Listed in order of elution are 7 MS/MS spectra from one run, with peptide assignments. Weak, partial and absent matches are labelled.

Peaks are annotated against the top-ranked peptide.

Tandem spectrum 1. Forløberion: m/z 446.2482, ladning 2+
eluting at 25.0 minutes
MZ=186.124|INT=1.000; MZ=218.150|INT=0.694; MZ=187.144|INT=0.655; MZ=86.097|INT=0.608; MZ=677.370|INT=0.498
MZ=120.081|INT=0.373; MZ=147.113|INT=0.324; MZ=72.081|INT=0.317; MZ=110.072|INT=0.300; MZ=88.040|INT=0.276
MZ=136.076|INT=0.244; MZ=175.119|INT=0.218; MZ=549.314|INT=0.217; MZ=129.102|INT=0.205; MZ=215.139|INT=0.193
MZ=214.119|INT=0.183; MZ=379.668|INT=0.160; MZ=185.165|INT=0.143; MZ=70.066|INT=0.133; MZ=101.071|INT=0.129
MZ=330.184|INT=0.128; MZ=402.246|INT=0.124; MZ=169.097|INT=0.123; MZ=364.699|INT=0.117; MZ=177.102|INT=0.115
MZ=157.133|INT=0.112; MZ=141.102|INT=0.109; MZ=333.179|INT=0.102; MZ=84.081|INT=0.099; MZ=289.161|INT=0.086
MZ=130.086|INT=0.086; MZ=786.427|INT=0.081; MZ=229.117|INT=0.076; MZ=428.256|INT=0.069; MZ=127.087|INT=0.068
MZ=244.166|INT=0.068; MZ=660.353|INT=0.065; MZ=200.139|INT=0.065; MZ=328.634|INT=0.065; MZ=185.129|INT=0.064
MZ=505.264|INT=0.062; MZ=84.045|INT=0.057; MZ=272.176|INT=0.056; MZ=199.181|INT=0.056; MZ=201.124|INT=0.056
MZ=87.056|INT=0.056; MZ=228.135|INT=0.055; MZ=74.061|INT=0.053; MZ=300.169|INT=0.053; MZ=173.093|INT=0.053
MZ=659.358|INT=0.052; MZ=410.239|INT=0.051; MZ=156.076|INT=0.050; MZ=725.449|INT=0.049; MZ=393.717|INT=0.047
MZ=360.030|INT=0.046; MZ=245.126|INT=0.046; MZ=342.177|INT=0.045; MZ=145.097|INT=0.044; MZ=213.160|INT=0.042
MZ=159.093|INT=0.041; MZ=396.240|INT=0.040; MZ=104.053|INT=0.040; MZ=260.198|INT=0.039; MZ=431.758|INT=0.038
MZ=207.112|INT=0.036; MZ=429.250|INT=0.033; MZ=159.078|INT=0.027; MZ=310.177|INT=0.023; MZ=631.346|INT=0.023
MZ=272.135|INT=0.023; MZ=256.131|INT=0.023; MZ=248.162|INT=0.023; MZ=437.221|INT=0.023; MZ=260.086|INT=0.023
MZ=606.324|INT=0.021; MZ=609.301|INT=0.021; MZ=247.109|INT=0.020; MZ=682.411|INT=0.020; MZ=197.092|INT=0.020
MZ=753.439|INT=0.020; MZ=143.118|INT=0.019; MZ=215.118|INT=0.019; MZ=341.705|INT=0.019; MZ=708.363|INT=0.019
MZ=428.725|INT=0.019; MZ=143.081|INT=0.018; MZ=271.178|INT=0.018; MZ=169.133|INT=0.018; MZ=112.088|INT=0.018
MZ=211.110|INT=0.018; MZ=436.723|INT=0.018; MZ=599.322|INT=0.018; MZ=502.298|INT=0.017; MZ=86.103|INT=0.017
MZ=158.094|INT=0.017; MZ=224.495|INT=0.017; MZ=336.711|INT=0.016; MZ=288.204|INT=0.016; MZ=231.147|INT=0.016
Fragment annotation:
  72.081 imm. V
  84.045 imm. Q-NH3
  86.097 imm. L/I
  87.056 a1
  101.071 imm. Q
  112.088 imm. R-NH3
  120.081 imm. F
  158.094 y1-NH3
  175.119 y1
  186.124 a2
  197.092 b2-NH3
  214.119 b2
  272.135 y2-NH3
  289.161 y2
  342.177 b3
  402.246 y3
  549.314 y4
  660.353 y5-NH3
  677.370 y5
Possible peptides:
* NVQFLNR selected as M+1 [almost certain]

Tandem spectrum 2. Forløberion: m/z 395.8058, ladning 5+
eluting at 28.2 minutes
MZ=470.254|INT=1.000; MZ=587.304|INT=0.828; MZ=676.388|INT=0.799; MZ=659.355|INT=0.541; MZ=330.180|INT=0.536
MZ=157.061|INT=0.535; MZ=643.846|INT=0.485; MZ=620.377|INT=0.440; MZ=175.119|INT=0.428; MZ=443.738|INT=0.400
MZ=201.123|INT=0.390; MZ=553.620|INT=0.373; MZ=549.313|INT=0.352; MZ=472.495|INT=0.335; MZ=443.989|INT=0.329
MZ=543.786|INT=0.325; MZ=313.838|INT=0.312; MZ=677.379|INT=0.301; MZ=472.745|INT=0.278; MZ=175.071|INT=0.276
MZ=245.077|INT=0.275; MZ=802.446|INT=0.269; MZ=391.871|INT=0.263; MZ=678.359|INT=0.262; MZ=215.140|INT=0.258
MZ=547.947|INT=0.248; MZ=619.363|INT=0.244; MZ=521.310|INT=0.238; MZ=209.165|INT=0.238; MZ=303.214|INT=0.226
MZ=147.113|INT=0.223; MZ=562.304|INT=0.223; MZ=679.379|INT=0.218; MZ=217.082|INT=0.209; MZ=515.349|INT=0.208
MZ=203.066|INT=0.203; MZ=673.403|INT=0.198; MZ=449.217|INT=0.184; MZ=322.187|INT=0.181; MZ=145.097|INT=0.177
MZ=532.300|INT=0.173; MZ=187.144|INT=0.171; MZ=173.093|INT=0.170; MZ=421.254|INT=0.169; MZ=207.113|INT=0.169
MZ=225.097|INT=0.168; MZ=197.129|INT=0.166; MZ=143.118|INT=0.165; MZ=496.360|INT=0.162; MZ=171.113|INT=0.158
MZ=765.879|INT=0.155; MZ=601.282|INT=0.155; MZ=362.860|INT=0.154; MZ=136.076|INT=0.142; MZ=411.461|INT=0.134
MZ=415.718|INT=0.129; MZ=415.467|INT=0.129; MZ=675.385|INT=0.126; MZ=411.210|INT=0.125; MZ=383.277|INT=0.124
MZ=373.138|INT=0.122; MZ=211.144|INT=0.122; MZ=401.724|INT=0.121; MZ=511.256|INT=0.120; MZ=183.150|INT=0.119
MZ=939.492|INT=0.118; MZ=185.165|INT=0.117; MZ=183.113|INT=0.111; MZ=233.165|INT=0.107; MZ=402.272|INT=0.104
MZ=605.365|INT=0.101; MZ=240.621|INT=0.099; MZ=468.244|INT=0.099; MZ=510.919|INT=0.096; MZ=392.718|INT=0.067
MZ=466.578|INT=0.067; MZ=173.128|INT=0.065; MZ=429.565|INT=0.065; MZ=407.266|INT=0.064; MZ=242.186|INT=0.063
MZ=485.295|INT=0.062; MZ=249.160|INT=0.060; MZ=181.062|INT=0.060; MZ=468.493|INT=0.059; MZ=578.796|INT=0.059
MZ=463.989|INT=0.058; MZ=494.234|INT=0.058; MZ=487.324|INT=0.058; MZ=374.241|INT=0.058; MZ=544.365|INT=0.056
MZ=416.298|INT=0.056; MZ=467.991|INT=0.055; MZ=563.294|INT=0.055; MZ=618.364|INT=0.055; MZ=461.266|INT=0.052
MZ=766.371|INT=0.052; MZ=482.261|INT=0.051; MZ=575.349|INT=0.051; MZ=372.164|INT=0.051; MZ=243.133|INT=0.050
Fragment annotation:
  175.071 a2
  175.119 y1
  203.066 b2
  303.214 y2
  313.838 y7+++
  362.860 y8+++
  372.164 int SFH
  391.871 y9+++
  392.718 y6-H2O++
  401.724 y6++
  416.298 y3
  429.565 y10+++
  470.254 y7++
  510.919 y12+++
  511.256 y12+++ isotope
  543.786 y8++
  553.620 y13+++
  578.796 y9-NH3++
  587.304 y9++
  643.846 y10++
  673.403 y5
  765.879 y12++
  802.446 y6
  939.492 y7
Possible peptides:
* SDLKDEISFHEEQIKR selected as M+1 [almost certain]

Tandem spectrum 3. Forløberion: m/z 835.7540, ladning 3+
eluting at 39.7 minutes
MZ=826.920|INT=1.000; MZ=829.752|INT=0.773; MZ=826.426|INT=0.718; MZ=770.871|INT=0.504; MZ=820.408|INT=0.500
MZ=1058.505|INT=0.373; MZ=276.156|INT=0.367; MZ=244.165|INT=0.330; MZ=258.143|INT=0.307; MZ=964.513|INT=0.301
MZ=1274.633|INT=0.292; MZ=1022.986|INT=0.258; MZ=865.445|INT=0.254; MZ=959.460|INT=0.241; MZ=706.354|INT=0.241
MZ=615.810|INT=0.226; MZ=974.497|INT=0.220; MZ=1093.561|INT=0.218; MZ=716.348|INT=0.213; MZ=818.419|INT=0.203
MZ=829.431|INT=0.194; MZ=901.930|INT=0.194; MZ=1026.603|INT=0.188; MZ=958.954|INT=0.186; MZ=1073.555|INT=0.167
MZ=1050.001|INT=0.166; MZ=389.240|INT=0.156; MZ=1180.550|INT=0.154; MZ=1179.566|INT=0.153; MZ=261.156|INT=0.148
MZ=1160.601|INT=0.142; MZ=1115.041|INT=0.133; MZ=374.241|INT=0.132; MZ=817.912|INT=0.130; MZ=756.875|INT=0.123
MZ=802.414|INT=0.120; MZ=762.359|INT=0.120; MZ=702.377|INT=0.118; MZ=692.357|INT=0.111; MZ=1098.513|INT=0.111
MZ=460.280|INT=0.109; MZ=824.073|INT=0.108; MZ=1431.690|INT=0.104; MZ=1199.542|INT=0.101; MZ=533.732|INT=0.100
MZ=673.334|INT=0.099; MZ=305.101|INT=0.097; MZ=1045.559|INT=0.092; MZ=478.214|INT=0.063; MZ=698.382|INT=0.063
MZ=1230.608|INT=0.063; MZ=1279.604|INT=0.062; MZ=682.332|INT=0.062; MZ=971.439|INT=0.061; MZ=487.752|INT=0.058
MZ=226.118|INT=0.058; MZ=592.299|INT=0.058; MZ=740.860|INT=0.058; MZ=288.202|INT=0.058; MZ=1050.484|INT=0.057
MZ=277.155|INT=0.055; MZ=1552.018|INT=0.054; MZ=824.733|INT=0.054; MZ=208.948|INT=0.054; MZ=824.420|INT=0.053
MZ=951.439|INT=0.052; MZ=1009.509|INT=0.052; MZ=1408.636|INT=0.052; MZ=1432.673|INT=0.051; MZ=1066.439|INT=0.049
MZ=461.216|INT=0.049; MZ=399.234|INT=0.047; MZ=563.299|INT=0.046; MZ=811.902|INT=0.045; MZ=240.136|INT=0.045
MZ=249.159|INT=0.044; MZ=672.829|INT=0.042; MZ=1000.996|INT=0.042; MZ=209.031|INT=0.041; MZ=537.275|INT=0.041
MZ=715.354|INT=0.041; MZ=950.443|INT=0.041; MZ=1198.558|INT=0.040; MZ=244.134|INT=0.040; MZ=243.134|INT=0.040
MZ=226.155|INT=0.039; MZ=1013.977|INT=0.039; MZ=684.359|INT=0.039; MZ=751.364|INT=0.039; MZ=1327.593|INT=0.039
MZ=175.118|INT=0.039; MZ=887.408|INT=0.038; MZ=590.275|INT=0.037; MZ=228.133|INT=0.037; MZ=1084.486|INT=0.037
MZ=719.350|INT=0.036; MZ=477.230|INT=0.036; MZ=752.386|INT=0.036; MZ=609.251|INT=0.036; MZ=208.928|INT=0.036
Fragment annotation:
  243.134 int IE
  258.143 y2-H2O
  276.156 y2
  389.240 y3
  399.234 b3
  460.280 y4
  487.752 b8++
  537.275 b9++
  615.810 y10++
  672.829 y11++
  673.334 y11++ isotope
  684.359 y6-H2O
  698.382 b6
  702.377 y6
  706.354 b12++
  716.348 y12++
  756.875 y13-H2O++
  762.359 b13-NH3++
  770.871 b13++
  811.902 b14-NH3++
  820.408 b14++
  829.431 precursor-H2O+++
  829.752 precursor-NH3+++
  865.445 y7
  901.930 b15++
  950.443 b16-NH3++
  958.954 b16++
  959.460 y16-H2O++
  964.513 y8
  974.497 b8
  1013.977 b17-H2O++
  1022.986 b17++
  1050.001 b18-NH3++
  1058.505 b18++
  1073.555 b9
  1093.561 y9
  1115.041 b19++
  1160.601 b10
  1179.566 b20++
  1230.608 y10
  1274.633 b11
  1431.690 y12
Possible peptides:
* RIEVAEEFVSNHEVYNQAIEK selected as M+1 [almost certain]

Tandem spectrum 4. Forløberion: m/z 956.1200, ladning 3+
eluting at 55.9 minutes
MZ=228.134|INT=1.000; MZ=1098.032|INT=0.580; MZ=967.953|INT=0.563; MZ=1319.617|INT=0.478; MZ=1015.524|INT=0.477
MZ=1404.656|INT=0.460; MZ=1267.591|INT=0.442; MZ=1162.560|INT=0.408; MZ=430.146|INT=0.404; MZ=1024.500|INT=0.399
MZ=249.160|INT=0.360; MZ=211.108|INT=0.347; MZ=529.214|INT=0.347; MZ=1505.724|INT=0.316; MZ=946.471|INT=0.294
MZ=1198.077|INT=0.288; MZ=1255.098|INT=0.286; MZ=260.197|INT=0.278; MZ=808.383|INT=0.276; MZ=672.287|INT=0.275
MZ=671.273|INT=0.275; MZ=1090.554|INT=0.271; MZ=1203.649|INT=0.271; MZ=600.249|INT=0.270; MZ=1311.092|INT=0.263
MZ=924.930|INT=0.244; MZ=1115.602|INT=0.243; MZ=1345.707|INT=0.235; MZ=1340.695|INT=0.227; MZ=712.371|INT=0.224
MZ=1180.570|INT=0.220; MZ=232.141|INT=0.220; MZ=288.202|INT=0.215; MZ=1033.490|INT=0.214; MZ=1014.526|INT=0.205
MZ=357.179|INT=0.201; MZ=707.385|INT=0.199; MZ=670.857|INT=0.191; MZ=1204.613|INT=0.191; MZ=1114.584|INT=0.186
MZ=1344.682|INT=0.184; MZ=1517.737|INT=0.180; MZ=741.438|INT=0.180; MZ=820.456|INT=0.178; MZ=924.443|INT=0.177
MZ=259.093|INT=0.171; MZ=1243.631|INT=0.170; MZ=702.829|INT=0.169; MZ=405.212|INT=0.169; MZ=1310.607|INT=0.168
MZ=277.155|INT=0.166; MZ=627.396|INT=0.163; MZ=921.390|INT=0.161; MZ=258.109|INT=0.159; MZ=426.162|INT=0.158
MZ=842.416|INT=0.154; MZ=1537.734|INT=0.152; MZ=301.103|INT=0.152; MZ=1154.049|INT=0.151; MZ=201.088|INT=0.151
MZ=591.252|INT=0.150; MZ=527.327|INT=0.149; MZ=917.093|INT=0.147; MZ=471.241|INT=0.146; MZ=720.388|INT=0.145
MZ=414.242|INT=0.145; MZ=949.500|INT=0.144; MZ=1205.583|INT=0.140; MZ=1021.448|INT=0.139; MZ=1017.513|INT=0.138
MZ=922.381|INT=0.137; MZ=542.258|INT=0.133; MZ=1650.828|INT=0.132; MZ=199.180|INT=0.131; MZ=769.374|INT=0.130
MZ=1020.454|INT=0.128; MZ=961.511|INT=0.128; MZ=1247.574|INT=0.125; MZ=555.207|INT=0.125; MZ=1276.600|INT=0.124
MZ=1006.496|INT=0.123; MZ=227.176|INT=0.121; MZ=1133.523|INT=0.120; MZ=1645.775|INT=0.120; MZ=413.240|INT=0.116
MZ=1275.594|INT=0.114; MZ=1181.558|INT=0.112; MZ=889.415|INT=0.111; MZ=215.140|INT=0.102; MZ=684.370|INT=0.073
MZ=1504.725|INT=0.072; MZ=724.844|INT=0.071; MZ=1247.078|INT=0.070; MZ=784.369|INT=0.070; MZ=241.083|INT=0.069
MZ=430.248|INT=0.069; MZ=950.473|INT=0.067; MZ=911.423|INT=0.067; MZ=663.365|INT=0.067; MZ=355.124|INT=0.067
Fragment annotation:
  211.108 b2-NH3
  228.134 b2
  288.202 y2
  357.179 b3
  542.258 b5
  702.829 y12++
  924.443 y16++
  946.471 y8
  967.953 y17++
  1024.500 y18++
  1033.490 y9
  1098.032 y19++
  1154.049 y20-NH3++
  1162.560 y20++
  1180.570 y10
  1198.077 y21++
  1255.098 y22++
  1267.591 y11
  1310.607 y23-H2O++
  1311.092 y23-NH3++
  1319.617 y23++
  1404.656 y12
  1517.737 y13
  1645.775 y14
Possible peptides:
* VQENAEFLSAMQLHSFSSQNEAEIR selected as M+1 [almost certain]

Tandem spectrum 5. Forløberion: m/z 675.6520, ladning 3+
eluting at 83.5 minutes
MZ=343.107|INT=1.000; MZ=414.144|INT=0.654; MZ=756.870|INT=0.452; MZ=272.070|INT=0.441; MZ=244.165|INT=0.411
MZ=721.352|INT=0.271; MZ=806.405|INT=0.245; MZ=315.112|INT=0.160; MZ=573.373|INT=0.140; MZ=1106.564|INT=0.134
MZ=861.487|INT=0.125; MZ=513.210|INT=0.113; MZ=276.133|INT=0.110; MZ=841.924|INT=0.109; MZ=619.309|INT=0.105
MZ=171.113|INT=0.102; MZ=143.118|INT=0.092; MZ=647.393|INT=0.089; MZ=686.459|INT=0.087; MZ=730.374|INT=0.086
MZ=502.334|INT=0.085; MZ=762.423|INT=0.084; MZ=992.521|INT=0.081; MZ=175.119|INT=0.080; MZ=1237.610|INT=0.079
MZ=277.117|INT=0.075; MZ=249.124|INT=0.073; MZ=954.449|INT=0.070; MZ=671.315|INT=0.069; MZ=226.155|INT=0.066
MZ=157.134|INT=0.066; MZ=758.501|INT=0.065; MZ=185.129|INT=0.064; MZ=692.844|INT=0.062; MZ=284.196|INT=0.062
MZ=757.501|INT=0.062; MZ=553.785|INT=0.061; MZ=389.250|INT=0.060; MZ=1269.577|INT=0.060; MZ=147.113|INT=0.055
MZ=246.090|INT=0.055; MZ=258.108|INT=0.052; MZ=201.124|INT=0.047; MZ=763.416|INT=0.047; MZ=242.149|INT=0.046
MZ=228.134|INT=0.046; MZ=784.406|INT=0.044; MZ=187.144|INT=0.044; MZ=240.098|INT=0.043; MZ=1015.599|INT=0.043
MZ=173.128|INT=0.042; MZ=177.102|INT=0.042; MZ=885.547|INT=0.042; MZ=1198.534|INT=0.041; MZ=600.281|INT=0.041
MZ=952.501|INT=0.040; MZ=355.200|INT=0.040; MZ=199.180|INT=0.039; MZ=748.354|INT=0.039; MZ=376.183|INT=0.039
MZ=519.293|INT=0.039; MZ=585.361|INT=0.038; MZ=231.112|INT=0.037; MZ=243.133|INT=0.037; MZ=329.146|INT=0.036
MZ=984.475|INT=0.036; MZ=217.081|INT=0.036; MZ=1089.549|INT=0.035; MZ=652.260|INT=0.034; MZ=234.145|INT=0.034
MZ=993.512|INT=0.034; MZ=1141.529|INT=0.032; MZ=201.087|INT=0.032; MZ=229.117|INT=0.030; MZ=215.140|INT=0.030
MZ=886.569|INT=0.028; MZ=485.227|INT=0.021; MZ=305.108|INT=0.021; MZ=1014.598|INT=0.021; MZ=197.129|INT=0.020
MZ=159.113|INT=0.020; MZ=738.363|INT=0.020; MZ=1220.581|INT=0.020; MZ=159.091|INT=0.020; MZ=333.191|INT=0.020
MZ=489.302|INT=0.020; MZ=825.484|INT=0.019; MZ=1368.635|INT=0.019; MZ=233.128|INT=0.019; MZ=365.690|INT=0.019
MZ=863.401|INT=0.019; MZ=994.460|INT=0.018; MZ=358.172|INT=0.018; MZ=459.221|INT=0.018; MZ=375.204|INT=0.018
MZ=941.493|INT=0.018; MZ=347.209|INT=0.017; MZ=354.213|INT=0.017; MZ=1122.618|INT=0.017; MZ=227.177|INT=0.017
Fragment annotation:
  143.118 int AV-CO
  147.113 y1
  171.113 int AV
  226.155 y2-H2O
  228.134 int VAG
  242.149 int AAV
  244.165 y2
  246.090 int MN
  272.070 b3
  276.133 int FQ
  315.112 a4
  343.107 b4
  354.213 y3-H2O
  355.200 y3-NH3
  375.204 int VAGF
  414.144 b5
  513.210 b6
  519.293 y4
  553.785 y9++
  619.309 y10++
  647.393 y5
  692.844 y11++
  721.352 y12++
  748.354 y13-NH3++
  756.870 y13++
  806.405 y14++
  841.924 y15++
  861.487 y7
  992.521 y8
  1089.549 y9-NH3
  1106.564 y9
  1220.581 y10-NH3
  1237.610 y10
Possible peptides:
* C[Pyro-carbamidomethyl]GAAAVAGFMNMVDKFQPK [more likely than not]

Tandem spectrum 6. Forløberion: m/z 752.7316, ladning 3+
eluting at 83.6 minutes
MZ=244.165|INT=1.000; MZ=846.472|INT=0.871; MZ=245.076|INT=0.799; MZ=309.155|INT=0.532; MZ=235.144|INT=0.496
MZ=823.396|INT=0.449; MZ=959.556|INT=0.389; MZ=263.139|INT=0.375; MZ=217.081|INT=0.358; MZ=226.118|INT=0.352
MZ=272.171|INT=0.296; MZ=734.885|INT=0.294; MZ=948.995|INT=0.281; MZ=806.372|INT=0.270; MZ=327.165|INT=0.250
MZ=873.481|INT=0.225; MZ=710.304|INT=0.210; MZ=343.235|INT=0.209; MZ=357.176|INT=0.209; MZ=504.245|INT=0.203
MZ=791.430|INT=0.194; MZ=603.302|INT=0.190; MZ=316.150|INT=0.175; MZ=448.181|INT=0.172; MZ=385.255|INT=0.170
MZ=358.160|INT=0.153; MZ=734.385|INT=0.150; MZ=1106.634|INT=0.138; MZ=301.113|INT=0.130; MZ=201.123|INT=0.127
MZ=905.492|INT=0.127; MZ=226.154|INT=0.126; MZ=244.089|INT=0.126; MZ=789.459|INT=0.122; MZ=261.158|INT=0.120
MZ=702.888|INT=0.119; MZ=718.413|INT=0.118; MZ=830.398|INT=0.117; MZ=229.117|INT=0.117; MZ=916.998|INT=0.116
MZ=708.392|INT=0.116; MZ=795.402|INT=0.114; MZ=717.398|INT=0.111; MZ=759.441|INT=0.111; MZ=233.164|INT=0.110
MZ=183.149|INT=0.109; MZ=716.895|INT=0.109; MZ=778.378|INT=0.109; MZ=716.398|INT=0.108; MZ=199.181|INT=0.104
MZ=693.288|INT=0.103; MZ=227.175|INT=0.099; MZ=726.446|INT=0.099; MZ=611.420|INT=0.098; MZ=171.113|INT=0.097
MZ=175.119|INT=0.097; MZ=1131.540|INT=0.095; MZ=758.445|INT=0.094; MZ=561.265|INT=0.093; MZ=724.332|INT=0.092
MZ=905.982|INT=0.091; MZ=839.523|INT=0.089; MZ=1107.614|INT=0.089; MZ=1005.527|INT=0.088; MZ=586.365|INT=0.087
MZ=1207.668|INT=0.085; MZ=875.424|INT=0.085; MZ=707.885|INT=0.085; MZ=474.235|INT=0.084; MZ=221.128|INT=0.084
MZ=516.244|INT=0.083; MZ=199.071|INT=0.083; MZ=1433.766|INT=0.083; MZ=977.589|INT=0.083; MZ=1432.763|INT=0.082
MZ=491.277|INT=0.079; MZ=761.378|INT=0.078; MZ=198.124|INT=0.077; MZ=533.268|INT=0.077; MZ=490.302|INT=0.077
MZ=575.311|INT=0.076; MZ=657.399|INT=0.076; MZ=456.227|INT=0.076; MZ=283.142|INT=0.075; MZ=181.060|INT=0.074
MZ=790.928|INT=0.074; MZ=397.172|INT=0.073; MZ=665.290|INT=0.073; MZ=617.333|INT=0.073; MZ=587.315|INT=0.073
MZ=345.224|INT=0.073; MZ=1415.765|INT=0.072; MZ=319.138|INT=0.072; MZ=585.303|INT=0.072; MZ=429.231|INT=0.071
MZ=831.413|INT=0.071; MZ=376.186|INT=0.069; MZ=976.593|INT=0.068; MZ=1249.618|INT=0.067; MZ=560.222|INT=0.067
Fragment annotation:
  226.154 y2-H2O
  235.144 a2
  244.165 y2
  263.139 b2
  301.113 int GNE
  309.155 int PQT-H2O
  319.138 int FGN
  327.165 int PQT
  343.235 y3
  357.176 int NEI
  376.186 int DLF
  448.181 int FGNE
  474.235 int PQTF
  490.302 y4
  586.365 y5-NH3
  587.315 int PQTFL
  693.288 b6-NH3
  707.885 y13-H2O++
  708.392 y13-H2O++ isotope
  716.895 y13++
  717.398 y13++ isotope
  718.413 y6
  789.459 y7
  795.402 a7
  806.372 b7-NH3
  823.396 b7
  846.472 y8
  959.556 y9
  1106.634 y10
  1131.540 b10-H2O
  1207.668 y11
  1415.765 y13-NH3
Possible peptides:
* VYFGNEIPQTFLGADLFVPK selected as M+1 [almost certain]

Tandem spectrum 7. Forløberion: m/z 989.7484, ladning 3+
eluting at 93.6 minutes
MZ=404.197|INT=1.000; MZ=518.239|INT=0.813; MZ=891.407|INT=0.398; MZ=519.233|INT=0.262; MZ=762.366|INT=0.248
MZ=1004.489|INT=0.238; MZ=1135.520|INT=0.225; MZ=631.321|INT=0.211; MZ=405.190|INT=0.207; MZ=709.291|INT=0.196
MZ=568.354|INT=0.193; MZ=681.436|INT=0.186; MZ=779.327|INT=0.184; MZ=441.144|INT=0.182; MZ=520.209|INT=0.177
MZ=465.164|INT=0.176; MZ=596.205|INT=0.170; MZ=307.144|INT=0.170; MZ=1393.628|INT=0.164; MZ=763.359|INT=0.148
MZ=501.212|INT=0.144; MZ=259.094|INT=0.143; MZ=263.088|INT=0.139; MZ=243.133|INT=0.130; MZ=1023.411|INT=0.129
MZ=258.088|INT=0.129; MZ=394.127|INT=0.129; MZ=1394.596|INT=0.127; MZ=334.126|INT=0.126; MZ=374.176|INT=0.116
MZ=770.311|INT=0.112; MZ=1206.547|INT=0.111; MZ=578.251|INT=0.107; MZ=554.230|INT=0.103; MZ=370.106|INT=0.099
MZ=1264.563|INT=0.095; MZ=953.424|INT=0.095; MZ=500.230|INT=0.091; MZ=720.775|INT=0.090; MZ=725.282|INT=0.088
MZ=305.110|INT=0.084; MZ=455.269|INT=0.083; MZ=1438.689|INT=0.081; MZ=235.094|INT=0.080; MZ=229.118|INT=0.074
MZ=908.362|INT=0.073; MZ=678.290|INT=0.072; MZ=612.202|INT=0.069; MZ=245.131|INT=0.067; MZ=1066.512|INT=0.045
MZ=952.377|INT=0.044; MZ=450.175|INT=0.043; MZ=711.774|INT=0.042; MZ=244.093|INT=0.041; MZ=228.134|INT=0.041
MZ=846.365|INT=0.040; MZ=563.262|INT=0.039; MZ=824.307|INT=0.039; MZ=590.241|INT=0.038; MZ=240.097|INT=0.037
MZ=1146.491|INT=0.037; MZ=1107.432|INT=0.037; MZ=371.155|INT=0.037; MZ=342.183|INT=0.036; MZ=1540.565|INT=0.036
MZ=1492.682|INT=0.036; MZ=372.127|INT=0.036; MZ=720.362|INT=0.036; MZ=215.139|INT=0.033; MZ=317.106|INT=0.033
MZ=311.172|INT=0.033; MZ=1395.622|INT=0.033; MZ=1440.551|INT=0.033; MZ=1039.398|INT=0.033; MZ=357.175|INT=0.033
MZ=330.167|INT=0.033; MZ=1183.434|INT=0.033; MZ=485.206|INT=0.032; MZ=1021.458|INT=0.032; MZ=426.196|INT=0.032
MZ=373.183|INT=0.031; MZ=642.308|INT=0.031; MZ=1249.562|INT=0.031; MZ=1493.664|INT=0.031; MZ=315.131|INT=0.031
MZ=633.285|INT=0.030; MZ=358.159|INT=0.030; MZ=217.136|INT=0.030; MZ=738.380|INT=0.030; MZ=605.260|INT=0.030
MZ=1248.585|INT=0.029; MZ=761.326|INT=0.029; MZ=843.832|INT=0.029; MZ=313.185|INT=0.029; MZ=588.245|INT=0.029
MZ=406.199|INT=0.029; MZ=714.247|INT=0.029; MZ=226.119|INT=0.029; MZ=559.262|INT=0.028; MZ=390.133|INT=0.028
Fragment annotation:
  215.139 int LE-CO
  217.136 int ML-CO
  228.134 int LN
  229.118 int ID
  235.094 a2
  243.133 int LE
  244.093 int DQ
  245.131 int ML
  258.088 int PC[Carbamidomethyl]
  259.094 int EE
  263.088 b2
  307.144 y2
  315.131 int DQA
  330.167 int TVE
  334.126 int MMA
  357.175 int IDQ
  358.159 int VEE
  374.176 int EML
  390.133 int EEM
  394.127 b3
  404.197 y3
  465.164 b4
  500.230 y4-H2O
  501.212 y4-NH3
  518.239 y4
  559.262 y9-H2O++
  612.202 b5
  631.321 y5
  725.282 b6
  762.366 y6
  891.407 y7
  1004.489 y8
  1039.398 b9
  1135.520 y9
  1264.563 y10
  1393.628 y11
  1492.682 y12
Possible peptides:
* MMMAM[Oxidation]IDQAC[Carbamidomethyl]SSTVEEMLEMLNPC[Carbamidomethyl]K selected as M+1 [highly likely]
* MMMAMIDQAC[Carbamidomethyl]SSTVEEM[Oxidation]LEMLNPC[Carbamidomethyl]K selected as M+1 [less likely]

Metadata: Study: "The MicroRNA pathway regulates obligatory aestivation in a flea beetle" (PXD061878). Taxon: Psylliodes chrysocephalus. The proteins underwent trypsin digestion. Measured on Q Exactive (HCD).